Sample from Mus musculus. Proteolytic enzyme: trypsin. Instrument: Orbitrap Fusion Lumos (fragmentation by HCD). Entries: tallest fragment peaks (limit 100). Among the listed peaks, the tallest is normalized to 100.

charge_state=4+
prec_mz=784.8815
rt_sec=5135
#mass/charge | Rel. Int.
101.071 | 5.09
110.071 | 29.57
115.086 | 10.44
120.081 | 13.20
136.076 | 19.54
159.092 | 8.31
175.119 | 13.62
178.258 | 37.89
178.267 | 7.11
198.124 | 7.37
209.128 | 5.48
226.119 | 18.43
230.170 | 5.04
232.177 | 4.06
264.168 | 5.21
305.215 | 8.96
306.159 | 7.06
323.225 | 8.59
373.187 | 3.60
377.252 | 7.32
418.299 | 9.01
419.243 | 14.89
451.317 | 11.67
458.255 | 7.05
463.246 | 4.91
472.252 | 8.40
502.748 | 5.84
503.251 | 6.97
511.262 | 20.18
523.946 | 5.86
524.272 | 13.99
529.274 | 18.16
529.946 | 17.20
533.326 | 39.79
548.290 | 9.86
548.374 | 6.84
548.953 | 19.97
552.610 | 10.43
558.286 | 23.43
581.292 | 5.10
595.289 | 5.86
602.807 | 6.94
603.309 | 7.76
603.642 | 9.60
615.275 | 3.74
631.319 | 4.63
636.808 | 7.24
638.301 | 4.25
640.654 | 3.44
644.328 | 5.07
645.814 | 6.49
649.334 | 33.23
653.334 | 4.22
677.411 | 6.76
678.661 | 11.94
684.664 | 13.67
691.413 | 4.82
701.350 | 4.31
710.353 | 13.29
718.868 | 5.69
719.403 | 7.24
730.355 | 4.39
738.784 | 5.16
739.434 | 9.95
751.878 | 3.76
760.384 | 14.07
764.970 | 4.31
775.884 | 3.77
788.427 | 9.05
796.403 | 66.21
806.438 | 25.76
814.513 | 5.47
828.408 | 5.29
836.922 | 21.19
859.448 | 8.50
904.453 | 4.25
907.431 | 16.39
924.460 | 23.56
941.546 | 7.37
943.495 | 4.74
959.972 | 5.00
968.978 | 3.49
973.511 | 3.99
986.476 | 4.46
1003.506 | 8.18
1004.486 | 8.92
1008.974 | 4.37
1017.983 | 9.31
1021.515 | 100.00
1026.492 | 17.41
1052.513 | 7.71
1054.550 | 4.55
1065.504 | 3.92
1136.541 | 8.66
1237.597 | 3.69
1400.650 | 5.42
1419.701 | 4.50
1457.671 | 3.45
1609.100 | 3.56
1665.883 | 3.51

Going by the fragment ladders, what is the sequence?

The neutral mass is 3135.497 Da for the 4+ precursor at m/z 784.8815.

Here is the y series, read from the C-terminus and starting from water plus a proton (19.018):
y1 175.119: +156.101 = R
y2 306.159: +131.040 = M
y3 419.243: +113.084 = L/I
y4 548.290: +129.047 = E
y5 649.334: +101.044 = T
y6 796.403: +147.069 = F
y7 924.460: +128.057 = Q
y8 1021.515: +97.055 = P
y9 1136.541: +115.026 = D
y10 1237.597: +101.056 = T
y11 1400.650: +163.053 = Y
y12 1457.671: +57.021 = G
Subtract the last y ion from the whole peptide (MH+): 1678.83 = an unassigned stretch

b ladder, starting at 1.007 for a proton, read from the N-terminus:
b1 418.299: +417.292 = L/I with the terminal +304.21
b2 533.326: +115.027 = D
b3 719.403: +186.077 = W
b4 806.438: +87.035 = S
b5 943.495: +137.057 = H
b 1419.701: +476.206 = an unassigned stretch

Given the precursor mass, the b ion at 1419.701 and the y ion at 1457.671 break bonds that are 260.14 apart: possibly F + L/I, or L/I + M(+15.99)

These steps get as far as (tmtpro)-LDWSH<476.206><260.14>GYTDPQFTELMR, leaving the gaps open. L is written for L/I.

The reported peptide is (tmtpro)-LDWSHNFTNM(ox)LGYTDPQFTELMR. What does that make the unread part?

NFTN accounts for the 476.206 gap (calc. 476.202).
M(ox)L accounts for the 260.14 gap (calc. 260.119).
The whole peptide comes to 3135.475 Da, against 3135.497 measured.

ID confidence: 90%
Matched peaks:
Imm-Q 101.071
Imm-H 110.071
Imm-F 120.081
Imm-Y 136.076
Imm-W 159.092
y1 175.119
int. PQ-CO 198.124
int. PQ 226.119
cleaved tag 305.215
y2 306.159
int. PQF 373.187
b1 418.299
y3 419.243
b5-H2O 2+ 463.246
b5 2+ 472.252
y8-NH3 2+ 502.748
y8-NH3 2+ isotope 503.251
y8 2+ 511.262
b6 2+ 529.274
b2 533.326
y4 548.290
b7 2+ 602.807
b7 2+ isotope 603.309
y5-H2O 631.319
b8-H2O 2+ 644.328
y5 649.334
b8 2+ 653.334
a3 691.413
b9-H2O 2+ 701.350
b9 2+ 710.353
b3 719.403
b4-H2O 788.427
y6 796.403
b4 806.438
y7-NH3 907.431
y7 924.460
b5 943.495
y8-H2O 1003.506
y8-NH3 1004.486
y8 1021.515
y9 1136.541
y10 1237.597
y11 1400.650
b9 1419.701
y12 1457.671